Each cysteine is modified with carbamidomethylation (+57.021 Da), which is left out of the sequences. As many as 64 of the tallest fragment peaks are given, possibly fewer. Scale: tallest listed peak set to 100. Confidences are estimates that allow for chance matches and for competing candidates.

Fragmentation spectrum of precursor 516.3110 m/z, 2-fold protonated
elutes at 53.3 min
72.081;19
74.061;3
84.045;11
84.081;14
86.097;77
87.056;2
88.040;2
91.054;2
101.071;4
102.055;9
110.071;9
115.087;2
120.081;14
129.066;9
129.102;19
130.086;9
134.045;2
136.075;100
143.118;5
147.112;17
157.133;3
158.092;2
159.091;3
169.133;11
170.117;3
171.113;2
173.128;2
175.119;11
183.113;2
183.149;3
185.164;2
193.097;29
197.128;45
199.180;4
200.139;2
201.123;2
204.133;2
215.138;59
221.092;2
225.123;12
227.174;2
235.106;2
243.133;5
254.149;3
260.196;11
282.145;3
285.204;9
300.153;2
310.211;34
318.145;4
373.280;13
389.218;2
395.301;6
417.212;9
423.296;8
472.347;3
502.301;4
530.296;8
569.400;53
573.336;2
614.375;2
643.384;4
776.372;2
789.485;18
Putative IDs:
1. EIGYPVLIK 99%
Molecular formula: C50H82N10O13
Calculated mass: 1030.6063 Da
Precursor mass error: +1.1 ppm
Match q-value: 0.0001
Stretches of unproven order: E1-I2
Matched peaks:
72.081,imm V
84.045,imm E-H2O
84.081,imm K-NH3
86.097,imm L/I
102.055,a1
129.102,y1-H2O
130.086,y1-NH3
136.075,imm Y
143.118,internal IG-CO
147.112,y1
169.133,internal PV-CO
171.113,internal IG
193.097,internal GY-CO
197.128,internal PV
199.180,internal LI-CO
215.138,a2
221.092,internal GY
225.123,b2-H2O
227.174,internal LI
243.133,b2
260.196,y2
282.145,b3-H2O
285.204,y5(2+)
300.153,b3
310.211,internal PVL
318.145,internal GYP
373.280,y3
417.212,internal GYPV
423.296,internal PVLI
472.347,y4
569.400,y5
789.485,y7

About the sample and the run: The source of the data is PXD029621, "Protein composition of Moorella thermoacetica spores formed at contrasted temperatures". The sample derives from Moorella thermoacetica ATCC 39073. Sample conditions: strain: ATCC 39073; material: spores; treatment: sporulation at 55 °C; medium: meat liver agar; extract: total spore protein extract. Peptides were generated by digestion with trypsin. Precursors were fragmented using HCD; instrument: Exactive Plus.